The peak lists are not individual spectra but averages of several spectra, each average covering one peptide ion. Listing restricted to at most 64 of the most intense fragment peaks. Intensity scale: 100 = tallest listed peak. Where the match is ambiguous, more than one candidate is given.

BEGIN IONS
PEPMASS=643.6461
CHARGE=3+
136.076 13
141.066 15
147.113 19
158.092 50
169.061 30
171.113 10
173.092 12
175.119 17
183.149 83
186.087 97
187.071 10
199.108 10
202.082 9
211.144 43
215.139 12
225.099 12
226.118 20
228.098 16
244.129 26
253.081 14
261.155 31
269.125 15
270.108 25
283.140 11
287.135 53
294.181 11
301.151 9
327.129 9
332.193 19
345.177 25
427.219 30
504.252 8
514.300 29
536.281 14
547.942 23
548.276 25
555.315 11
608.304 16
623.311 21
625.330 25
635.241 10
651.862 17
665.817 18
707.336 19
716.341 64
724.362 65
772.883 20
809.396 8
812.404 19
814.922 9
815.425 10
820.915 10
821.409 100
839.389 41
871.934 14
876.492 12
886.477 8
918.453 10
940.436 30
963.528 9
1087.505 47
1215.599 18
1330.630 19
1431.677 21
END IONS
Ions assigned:
- 147.113: y1
- 158.092: int(AN-CO)
- 169.061: b2-H2O
- 171.113: int(TP-CO)
- 173.092: int(AT)
- 183.149: int(PI-CO)
- 186.087: int(AN)
- 187.071: b2
- 199.108: int(TP)
- 211.144: int(PI)
- 215.139: int(IT)
- 244.129: y2-NH3
- 261.155: y2
- 270.108: b3-H2O
- 332.193: y3
- 345.177: int(TN(+0.98)K)
- 427.219: int(PITN(+0.98))
- 536.281: y5
- 547.942: y15^3+
- 548.276: y15^3+ isotope
- 555.315: int(PITN(+0.98)K)
- 608.304: y11^2+
- 623.311: y6
- 665.817: y12^2+
- 707.336: y7-NH3
- 716.341: y13^2+
- 724.362: y7
- 772.883: y14^2+
- 812.404: y15-H2O^2+
- 821.409: y15^2+
- 839.389: y8
- 871.934: y16^2+
- 940.436: y9
- 1087.505: y10
- 1215.599: y11
- 1330.630: y12
- 1431.677: y13
Proposed sequence: N(+0.98)ATPITN(+0.98)KFTN(+0.98)TSGFANK
Estimated probability: 0.99
Elemental formula: C84H129N21O31
Calculated mass: 1927.9163 Da
Matched intensity: 75%
Bond coverage: 15 of 17
From protein: Outer membrane porin F (ompF, P02931)

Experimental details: organism=Escherichia coli. Fragmentation by HCD.